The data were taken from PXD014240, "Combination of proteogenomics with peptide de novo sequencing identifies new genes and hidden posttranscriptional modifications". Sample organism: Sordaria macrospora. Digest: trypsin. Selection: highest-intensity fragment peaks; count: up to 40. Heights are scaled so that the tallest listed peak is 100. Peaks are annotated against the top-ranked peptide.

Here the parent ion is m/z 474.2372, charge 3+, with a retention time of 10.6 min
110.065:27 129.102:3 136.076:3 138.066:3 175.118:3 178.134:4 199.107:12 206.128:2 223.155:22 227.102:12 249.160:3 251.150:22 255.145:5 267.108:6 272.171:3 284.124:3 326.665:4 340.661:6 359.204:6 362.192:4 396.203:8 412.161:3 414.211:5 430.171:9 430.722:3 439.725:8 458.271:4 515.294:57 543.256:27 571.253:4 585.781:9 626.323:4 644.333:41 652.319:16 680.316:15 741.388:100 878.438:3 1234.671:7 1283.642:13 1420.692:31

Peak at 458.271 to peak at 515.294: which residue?
The spacing comes out at 57.023. That corresponds to glycine (G), residue mass 57.021.

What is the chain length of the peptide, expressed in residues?
Number of residues: 12.

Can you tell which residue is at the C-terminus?
Residue: arginine (R).

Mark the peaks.
  175.118 y1 +R
  272.171 y2 +P
  359.204 y3 +S
  458.271 y4 +V
  515.294 y5 +G
  644.333 y6 +E
  741.388 y7 +P
  878.438 y8 +H
  439.725 y8²⁺
  585.781 y10²⁺ +YE
  1283.642 y11 +L
  251.150 b2 +HL
  414.211 b3 +Y
  543.256 b4 +E
  680.316 b5 +H
  340.661 b5²⁺
  255.145 y2-NH3
  626.323 y6-H2O
  362.192 y7-H2O²⁺
  430.722 y8-H2O²⁺
  396.203 b3-H2O
  223.155 a2
  652.319 a5
  1420.692 p
  199.107 PE-CO internal
  227.102 PE internal
  267.108 EH internal
  284.124 PEG internal
  412.161 YEH-H2O internal
  430.171 YEH internal
  136.076 imm. Y

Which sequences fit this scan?
#1 HLYEHPEGVSPR, firm

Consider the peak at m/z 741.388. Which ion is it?
Assignment for m/z 741.388: y7, i.e. the last 7 residues (PEGVSPR), charge 1+.

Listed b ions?
b2, b3, b4 and b5.